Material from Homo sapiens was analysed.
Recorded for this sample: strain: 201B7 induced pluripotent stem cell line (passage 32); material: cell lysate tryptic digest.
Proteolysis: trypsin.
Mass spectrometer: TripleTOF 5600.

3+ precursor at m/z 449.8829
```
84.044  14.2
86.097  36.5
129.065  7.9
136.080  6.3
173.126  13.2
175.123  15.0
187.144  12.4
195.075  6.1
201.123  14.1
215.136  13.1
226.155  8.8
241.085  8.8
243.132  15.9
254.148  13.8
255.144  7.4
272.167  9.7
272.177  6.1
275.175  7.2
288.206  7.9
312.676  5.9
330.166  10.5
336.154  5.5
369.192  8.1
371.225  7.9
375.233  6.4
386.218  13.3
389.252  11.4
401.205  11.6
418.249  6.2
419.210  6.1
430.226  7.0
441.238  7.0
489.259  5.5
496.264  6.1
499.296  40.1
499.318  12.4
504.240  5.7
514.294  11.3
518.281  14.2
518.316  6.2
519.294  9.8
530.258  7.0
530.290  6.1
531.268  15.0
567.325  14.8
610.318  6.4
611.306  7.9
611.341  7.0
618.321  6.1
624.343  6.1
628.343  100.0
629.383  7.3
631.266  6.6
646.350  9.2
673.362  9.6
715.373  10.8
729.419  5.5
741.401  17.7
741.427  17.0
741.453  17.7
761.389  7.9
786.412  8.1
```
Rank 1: SLEEQDQETLR (98%)
Modifications: none; Formula: C54H90N16O24; Calculated mass: 1346.6314 Da; Precursor error: -3.3 ppm; Bonds covered: 6 of 10; Organism: Homo sapiens; Neutral mass: 1346.627 Da; Order taken from the database: S1-L2, E4-Q5, Q7-E8, L10-R11
Peak assignments: 288.206 [y2] | 389.252 [y3] | 646.350 [y5] | 761.389 [y6] | 201.123 [b2] | 330.166 [b3] | 628.343 [y5-H2O] | 173.126 [a2] | 84.044 [Imm-E-H2O] | 86.097 [Imm-L/I]